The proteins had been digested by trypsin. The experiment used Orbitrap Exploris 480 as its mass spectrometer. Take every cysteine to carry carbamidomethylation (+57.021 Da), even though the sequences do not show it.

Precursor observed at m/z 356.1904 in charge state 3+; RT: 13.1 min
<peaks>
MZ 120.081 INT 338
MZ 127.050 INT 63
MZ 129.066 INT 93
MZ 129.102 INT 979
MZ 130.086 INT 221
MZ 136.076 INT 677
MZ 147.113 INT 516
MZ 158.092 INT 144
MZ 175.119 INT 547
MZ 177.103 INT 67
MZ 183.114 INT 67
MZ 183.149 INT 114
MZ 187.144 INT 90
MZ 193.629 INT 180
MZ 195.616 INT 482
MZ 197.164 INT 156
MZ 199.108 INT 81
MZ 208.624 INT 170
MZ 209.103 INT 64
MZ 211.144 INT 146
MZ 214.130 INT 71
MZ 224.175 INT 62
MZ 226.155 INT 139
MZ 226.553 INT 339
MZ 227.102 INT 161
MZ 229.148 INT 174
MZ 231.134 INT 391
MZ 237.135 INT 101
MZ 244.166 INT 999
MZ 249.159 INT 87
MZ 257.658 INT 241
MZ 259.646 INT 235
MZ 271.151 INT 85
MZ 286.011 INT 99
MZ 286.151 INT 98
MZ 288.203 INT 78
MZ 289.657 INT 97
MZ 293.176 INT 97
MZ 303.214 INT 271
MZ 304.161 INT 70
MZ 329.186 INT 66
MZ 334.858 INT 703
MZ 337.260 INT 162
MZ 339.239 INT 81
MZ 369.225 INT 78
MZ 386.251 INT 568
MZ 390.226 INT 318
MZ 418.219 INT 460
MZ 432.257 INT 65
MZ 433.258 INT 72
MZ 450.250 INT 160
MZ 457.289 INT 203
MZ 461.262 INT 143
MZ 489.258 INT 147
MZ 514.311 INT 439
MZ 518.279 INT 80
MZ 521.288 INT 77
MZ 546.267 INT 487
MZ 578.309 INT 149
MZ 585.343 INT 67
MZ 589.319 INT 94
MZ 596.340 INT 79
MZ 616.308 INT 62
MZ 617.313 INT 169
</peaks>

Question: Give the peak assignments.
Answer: {"175.12": "y1 +R", "303.21": "y2 +K", "450.25": "y3 +M[Oxidation]", "521.29": "y4 +A", "578.31": "y5 +G", "289.66": "y5 2+", "214.13": "b2 +GR", "271.15": "b3 +G", "418.22": "b4 +F", "489.26": "b5 +A", "617.31": "b7 +GA", "158.09": "y1-NH3", "386.25": "y3-CH4SO", "457.29": "y4-CH4SO", "514.31": "y5-CH4SO", "257.66": "y5-CH4SO 2+", "585.34": "y6-CH4SO", "390.23": "a4", "461.26": "a5", "589.32": "a7", "334.86": "parent-CH4SO 3+", "120.08": "immonium F"}

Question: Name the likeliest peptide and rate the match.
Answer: GRGFAGAM[Oxidation]KR [99%]

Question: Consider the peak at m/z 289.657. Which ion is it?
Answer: The peak at m/z 289.657 belongs to y5 2+, i.e. the last 5 residues (GAMKR), charge 2+.

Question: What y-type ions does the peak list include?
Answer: y1, y2, y3, y4 and y5.

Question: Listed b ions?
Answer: b2, b3, b4, b5 and b7.

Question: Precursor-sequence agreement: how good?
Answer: From the calculated m/z, 356.1907, an error of -0.8 ppm follows.